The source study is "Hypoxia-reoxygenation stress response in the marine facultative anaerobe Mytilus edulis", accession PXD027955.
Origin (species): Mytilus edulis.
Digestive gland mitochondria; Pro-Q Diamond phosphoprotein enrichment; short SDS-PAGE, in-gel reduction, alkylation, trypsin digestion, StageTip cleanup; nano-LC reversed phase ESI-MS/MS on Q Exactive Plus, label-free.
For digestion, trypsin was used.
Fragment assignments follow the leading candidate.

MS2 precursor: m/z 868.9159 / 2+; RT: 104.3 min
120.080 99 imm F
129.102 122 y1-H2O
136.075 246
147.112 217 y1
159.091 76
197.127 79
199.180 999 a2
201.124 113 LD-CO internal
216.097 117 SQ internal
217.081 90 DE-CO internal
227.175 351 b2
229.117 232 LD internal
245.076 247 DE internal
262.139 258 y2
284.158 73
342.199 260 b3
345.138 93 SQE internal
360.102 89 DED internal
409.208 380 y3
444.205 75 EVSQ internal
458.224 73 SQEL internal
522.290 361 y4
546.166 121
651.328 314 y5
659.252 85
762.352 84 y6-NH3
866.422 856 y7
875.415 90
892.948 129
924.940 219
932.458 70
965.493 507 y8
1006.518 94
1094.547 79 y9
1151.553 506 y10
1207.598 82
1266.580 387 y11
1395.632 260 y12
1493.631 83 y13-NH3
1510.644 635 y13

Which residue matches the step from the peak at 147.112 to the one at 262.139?
Gap: 115.027 | Match: aspartate (D) | Residue mass: 115.027

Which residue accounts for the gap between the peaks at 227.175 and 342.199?
With a residue mass of 115.027, aspartate (D) matches the gap of 115.024.

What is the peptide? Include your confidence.
ILDEDGEVSQELFDK
Posterior probability: 0.99

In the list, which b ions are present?
b2 and b3.